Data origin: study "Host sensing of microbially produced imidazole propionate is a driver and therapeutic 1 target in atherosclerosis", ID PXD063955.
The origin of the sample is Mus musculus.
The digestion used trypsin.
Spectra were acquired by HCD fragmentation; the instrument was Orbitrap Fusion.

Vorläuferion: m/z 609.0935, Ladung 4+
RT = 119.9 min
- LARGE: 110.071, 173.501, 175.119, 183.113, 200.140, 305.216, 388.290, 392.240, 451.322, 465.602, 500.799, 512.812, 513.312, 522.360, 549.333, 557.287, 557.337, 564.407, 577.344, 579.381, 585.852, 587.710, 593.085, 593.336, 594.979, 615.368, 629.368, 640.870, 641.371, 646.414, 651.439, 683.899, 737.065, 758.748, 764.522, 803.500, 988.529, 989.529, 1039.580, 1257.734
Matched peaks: 110.071 immonium H, 305.216 whole tag, 451.322 y1+, 465.602 b11+++, 500.799 b7++, 557.287 b13+++, 557.337 b8++, 564.407 y2+, 577.344 b9-NH3++, 585.852 b9++, 594.979 b14+++, 629.368 b10++, 651.439 y3+, 764.522 y4+, 1039.580 y6+, 1257.734 b10+
Ranked matches:
1. (tmtpro)-RAPSVANIGSHC(cam)DLSLK(tmtpro) | firm
Modified residues: a TMTpro tag on the N-terminus, carbamidomethylation on C12 and a TMTpro tag on K17
Chemical formula: C92[13C]14H179N27[15N]4O31S
Error: -0.3 ppm
Explained intensity: 46%
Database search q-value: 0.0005
Source protein: Filamin-A (Flna, Q8BTM8)
Residues: 2149-2165
Measured neutral mass: 2432.345 Da
Order not shown by the fragments: R1-N7, C12-D13